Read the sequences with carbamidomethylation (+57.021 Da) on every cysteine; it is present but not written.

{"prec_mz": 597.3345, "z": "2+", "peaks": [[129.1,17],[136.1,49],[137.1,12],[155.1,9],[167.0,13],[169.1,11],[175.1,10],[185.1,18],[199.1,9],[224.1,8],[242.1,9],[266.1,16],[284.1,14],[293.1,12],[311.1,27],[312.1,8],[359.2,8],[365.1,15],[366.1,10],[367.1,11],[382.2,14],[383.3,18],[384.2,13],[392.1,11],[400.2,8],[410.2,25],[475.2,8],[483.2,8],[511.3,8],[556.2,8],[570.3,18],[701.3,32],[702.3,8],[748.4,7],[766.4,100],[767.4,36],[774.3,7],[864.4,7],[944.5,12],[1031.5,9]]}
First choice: SGPSVPVSVQTK[Label:13C(6)15N(2)]
Posterior probability: 99%
PTMs: a heavy SILAC label on K12; Chemical formula: C45[13C]6H88N12[15N]2O18; Monoisotopic mass: 1192.6543 Da; Precursor error: +0.1 ppm; Intensity explained: 40%; Backbone bonds with an ion: 5 of 11; Protein match: WW domain-binding protein 11 (WBP11, Q9Y2W2); Position in protein: 615-626; Observed mass: 1192.654 Da; Order not shown by the fragments: S1-P3, S4-V5, P6-V7, V9-T11
Assignments:
155.1	y1
483.2	y4
570.3	y5
766.4	y7
242.1	b3
748.4	y7-H2O
224.1	b3-H2O
311.1	b4-H2O
410.2	b5-H2O
400.2	a5
767.4	y7 M+1

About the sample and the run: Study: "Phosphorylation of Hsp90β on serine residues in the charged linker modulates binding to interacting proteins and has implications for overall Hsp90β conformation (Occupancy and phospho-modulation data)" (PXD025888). The sample is from Homo sapiens. Hsp90β immunopurified, SDS-PAGE, trypsin/LysC digestion, SILAC heavy reference mixed 1:1; or miST digestion with TiO2 phosphopeptide enrichment. Orbitrap Fusion, nanoLC C18, PRM or DDA. The mass spectrometer was Orbitrap Fusion. Expect fragment mass errors of up to 0.5 m/z.